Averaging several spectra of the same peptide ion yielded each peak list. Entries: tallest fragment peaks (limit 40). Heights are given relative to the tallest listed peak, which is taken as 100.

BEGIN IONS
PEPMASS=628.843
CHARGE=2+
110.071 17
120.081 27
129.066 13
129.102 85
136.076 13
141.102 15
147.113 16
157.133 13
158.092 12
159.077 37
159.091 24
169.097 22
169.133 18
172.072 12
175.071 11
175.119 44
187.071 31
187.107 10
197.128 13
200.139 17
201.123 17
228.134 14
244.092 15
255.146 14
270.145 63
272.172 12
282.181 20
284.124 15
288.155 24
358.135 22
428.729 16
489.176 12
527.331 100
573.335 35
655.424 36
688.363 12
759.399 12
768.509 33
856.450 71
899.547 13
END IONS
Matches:
1. DAGNMLKPALAR (99%)
Molecular formula: C53H93N17O16S; Calculated monoisotopic mass: 1255.6707 Da; Explained intensity: 37%; Backbone bonds with an ion: 7 of 11; Protein match: Chaperone protein ClpB (clpB, P63284); Taxon: Escherichia coli
Identified fragments:
y5 527.33
y1 175.12
a2 159.08
y6 655.42
y7 768.51
b2 187.07
b4 358.14
int. PAL 282.18
b3 244.09
y8 899.55
b5 489.18
y1-NH3 158.09

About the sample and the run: The origin of the sample is Escherichia coli. Peptides were fragmented with HCD.